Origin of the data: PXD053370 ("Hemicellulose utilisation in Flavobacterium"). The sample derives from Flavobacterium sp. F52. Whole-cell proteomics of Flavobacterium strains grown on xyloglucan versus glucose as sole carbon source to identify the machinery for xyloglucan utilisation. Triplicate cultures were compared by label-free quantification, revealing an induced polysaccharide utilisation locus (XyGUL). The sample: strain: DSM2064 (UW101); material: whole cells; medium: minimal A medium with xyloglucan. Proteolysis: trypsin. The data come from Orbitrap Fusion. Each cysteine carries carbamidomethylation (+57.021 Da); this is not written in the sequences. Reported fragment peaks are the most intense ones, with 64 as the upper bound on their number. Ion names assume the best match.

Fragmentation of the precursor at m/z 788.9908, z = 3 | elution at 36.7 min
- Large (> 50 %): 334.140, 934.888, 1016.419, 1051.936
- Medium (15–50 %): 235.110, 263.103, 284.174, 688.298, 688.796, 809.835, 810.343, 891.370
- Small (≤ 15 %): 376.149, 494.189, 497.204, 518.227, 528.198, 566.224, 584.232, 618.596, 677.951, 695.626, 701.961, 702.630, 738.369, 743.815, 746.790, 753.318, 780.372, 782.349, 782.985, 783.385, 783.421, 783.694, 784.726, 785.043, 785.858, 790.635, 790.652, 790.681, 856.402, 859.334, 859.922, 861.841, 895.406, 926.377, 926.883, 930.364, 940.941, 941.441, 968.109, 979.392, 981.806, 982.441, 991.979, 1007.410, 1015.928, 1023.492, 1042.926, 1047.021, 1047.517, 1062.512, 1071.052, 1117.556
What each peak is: y(17)²⁺ 1016.42; y(17)³⁺ 677.95; y(18)²⁺ 1051.94; b(2) 263.10; b(3) 334.14; y(17)-H2O²⁺ 1007.41; y(18)-H2O²⁺ 1042.93; a(2) 235.11; prec-H2O³⁺ 782.99
Peptide call: FDAM(ox)NSNTFQDQADSEHTYK
P(correct): 35%
Next best: DFAYSYNEPMHNDYFWHK with an M+1 precursor (25%)
More than one sequence is compatible with the scan.